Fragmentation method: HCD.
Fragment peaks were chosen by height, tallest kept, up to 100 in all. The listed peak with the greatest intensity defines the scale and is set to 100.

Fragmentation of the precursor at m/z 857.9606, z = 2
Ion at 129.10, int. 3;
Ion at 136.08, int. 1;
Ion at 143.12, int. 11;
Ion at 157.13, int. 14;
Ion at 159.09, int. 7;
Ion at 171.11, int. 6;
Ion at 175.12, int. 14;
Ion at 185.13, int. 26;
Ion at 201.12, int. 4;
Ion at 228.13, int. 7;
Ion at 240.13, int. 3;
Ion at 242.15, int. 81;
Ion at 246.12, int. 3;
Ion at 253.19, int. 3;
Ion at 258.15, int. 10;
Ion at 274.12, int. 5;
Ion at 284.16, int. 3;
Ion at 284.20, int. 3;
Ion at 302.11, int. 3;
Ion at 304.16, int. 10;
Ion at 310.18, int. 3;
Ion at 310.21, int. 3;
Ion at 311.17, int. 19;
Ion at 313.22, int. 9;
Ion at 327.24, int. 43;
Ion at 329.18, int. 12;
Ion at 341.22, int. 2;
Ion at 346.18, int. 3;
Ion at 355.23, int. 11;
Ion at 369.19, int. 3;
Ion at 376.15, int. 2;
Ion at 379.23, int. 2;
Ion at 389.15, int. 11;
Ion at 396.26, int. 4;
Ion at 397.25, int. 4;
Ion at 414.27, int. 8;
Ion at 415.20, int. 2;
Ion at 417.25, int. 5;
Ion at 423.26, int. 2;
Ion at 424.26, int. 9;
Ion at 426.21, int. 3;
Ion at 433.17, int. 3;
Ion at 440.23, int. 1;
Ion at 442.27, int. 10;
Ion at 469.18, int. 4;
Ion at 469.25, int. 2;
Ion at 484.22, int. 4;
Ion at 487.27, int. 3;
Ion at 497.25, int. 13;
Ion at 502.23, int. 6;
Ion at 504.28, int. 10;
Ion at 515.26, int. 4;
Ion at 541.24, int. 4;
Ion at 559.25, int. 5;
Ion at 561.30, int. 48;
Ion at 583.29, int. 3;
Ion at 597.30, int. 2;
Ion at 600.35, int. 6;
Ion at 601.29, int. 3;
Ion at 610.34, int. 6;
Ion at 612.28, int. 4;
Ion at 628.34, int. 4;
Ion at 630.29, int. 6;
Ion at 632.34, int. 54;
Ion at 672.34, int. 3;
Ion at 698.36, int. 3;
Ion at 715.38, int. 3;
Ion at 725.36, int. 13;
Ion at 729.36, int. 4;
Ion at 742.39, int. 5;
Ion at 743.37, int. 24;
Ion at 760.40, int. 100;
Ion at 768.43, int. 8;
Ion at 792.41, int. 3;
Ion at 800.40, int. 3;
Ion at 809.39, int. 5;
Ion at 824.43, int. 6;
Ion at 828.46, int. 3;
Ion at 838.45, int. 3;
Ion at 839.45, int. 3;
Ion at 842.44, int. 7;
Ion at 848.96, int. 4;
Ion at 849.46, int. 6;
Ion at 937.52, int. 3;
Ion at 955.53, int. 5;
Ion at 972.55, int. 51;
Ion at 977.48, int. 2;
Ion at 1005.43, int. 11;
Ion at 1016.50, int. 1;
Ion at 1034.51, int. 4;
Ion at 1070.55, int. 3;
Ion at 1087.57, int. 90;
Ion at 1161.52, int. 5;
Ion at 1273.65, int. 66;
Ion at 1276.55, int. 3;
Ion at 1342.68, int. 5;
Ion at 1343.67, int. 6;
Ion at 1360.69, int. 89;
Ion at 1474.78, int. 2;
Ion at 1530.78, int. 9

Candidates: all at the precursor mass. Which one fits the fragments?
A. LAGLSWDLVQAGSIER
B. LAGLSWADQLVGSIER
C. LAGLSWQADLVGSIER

Result: A, LAGLSWDLVQAGSIER.

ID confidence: 99%
Marked peaks:
143.12	int(GL-CO)
157.13	a2
159.09	imm(W)
171.11	int(GL)
175.12	y1
185.13	b2
201.12	int(LS)
228.13	int(VQ)
240.13	int(GLS-H2O)
242.15	b3
246.12	int(SW-CO)
258.15	int(GLS)
274.12	int(SW)
302.11	int(WD)
304.16	y2
327.24	a4
329.18	int(AGLS)
341.22	int(LVQ)
355.23	b4
389.15	int(SWD)
414.27	a5
415.20	int(WDL)
417.25	y3
424.26	b5-H2O
442.27	b5
502.23	int(LSWD)
504.28	y4
561.30	y5
600.35	a6
610.34	b6-H2O
628.34	b6
632.34	y6
672.34	y12-NH3++
715.38	a7
725.36	b7-H2O
742.39	y7-H2O
743.37	b7
760.40	y7
792.41	y15-H2O++
838.45	b8-H2O
842.44	y8-NH3
848.96	precursor-H2O++
849.46	precursor-H2O++ 13C
937.52	b9-H2O
955.53	b9
972.55	y9
1070.55	y10-NH3
1087.57	y10
1273.65	y11
1342.68	y12-H2O
1343.67	y12-NH3
1360.69	y12
1530.78	y14